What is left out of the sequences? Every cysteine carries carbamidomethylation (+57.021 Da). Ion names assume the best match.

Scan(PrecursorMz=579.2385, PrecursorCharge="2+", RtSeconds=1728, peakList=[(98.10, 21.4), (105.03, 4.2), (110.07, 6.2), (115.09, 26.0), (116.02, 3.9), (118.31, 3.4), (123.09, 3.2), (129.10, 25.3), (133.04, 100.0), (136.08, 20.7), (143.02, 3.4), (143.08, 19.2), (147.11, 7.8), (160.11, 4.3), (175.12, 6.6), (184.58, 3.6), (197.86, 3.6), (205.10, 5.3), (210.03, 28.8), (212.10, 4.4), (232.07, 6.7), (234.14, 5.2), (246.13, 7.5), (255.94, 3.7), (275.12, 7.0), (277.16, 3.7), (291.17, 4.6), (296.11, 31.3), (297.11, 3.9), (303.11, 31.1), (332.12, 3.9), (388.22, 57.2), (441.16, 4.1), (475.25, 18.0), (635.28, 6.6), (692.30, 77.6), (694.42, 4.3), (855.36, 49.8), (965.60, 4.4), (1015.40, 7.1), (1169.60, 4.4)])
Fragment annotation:
ion	m/z
imm(C(cam))	133.04
y7	692.30
y4	388.22
y8	855.36
b3	303.11
a2	115.09
y1-H2O	129.10
imm(Y)	136.08
b2	143.08
y5	475.25
y1	147.11
y9	1015.40
a3	275.12
int(AC)	232.07
y6	635.28
y2	234.14
y3	291.17
Interpretation: AACYGCSPGSK
ID confidence: 99%
Modified residues: only the fixed ones
Elemental formula: C46H72N14O17S2
Theoretical neutral mass: 1156.4641 Da
Intensity explained: 73%
Protein match: Collagen alpha-5(IV) chain (COL4A5, P29400)
Location: 27-37
Organism: Homo sapiens
Neutral mass: 1156.462 Da

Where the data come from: The sample was taken from Homo sapiens. Fragmented by HCD.